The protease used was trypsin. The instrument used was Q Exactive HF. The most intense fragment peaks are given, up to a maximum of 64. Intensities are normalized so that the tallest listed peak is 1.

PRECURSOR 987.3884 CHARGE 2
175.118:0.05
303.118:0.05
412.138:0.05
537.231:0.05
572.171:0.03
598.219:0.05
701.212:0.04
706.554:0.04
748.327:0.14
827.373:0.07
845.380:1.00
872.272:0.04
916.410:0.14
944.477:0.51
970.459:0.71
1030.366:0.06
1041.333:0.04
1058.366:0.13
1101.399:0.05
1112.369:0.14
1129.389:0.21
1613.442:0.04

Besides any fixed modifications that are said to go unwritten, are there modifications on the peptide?
Yes (carbamidomethylation on C2, carbamidomethylation on C4 and carbamidomethylation on C13).

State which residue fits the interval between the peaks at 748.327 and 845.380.
The step is 97.053; proline (P) has residue mass 97.053 and matches it.

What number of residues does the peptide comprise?
Number of residues: 16.

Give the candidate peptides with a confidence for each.
- NC(+57.02)HC(+57.02)ENGWAPPNC(+57.02)ETK	99%

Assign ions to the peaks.
- 412.14: b(3)
- 537.23: y(4)
- 572.17: b(4)
- 701.21: b(5)
- 748.33: y(6)
- 827.37: y(7)-H2O
- 845.38: y(7)
- 872.27: b(7)
- 916.41: y(8)
- 1041.33: b(8)-NH3
- 1058.37: b(8)
- 1101.40: a(9)
- 1112.37: b(9)-NH3
- 1129.39: b(9)

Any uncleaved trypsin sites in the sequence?
The peptide contains none.